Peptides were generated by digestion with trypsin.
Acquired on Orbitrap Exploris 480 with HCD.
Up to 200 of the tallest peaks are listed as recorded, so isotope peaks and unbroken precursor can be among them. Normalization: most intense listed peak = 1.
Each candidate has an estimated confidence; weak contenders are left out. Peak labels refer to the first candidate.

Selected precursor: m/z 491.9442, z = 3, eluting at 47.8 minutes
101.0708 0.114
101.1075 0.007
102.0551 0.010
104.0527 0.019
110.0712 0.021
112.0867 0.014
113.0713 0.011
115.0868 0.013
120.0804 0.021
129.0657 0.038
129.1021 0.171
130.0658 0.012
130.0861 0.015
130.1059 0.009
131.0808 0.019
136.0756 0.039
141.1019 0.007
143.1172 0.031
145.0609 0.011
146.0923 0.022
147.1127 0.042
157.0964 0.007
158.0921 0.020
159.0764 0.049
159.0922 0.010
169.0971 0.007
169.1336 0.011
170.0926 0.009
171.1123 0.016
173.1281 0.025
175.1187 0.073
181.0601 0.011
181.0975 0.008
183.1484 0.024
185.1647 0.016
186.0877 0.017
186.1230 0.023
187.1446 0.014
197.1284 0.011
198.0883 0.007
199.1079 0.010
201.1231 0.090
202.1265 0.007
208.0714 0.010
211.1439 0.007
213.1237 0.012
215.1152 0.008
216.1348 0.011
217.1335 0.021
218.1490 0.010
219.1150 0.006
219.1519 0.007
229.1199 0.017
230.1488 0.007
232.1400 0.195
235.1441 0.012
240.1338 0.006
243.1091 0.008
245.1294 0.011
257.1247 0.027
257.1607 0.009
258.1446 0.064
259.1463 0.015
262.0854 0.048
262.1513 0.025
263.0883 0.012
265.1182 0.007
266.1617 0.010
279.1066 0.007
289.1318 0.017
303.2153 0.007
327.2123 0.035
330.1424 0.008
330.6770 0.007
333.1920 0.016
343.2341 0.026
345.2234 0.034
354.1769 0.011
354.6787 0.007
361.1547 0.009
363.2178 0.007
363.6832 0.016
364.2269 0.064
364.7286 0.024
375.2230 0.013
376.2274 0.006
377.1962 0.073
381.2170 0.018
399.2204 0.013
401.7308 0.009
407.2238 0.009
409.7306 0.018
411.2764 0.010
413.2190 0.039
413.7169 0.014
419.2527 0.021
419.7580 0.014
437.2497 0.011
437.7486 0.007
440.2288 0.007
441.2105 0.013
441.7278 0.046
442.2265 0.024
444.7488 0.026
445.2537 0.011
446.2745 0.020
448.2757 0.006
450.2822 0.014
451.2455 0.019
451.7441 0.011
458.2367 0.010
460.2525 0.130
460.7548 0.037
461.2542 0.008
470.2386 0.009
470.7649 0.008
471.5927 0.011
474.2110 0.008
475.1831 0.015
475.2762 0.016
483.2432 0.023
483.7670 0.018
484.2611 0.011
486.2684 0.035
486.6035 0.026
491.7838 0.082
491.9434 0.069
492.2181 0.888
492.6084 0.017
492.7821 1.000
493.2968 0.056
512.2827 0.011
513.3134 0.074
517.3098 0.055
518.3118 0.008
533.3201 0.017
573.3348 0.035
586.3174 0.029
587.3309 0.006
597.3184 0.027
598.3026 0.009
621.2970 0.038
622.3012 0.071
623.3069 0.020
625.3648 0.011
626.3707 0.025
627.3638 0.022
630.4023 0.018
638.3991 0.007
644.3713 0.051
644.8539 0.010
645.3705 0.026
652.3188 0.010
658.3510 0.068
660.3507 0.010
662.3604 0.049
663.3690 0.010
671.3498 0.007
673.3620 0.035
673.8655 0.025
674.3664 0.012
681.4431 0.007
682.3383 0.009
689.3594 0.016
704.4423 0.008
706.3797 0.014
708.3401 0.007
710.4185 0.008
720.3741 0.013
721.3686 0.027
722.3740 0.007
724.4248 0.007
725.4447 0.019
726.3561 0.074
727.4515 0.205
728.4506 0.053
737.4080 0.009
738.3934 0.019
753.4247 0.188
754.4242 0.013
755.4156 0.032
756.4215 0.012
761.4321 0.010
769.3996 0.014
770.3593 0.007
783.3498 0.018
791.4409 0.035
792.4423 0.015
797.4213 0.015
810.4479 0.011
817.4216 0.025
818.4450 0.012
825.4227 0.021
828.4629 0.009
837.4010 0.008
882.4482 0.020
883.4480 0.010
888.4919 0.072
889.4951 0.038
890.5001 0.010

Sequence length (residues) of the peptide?
The peptide has 14 residues.

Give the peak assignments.
- 101.1075: a1
- 112.0867: imm. R-NH3
- 120.0804: b3-H2O++
- 158.0921: y1-NH3
- 169.0971: b2-NH3
- 175.1187: y1
- 186.1230: b2
- 240.1338: b3-NH3
- 257.1607: b3
- 327.2123: y3-H2O
- 333.1920: b7-H2O++
- 345.2234: y3
- 354.1769: b4-NH3
- 440.2288: b5-H2O
- 441.2105: b5-NH3
- 444.7488: y8++
- 445.2537: y8++ M+1
- 451.2455: b9++
- 451.7441: b9++ M+1
- 458.2367: b5
- 460.2525: y4
- 461.2542: y4 M+1
- 486.2684: precursor-NH3+++
- 486.6035: precursor-NH3+++ M+1
- 491.9434: precursor+++
- 573.3348: y5
- 644.3713: y6
- 644.8539: y12++
- 645.3705: y6 M+1
- 673.3620: y13++
- 673.8655: y13++ M+1
- 674.3664: y13++ M+2
- 737.4080: precursor++
- 791.4409: y7
- 792.4423: y7 M+1
- 888.4919: y8
- 889.4951: y8 M+1
- 890.5001: y8 M+2

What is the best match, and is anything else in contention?
1) KGANSKPFAIDGLR (confidence 0.99)
Another precursor seems to contribute: SGLVIHKLD, 2+, precursor 491.29. Ions: b2 145.0609, b3 258.1446, y3 375.2230, y4 512.2827, y5 625.3648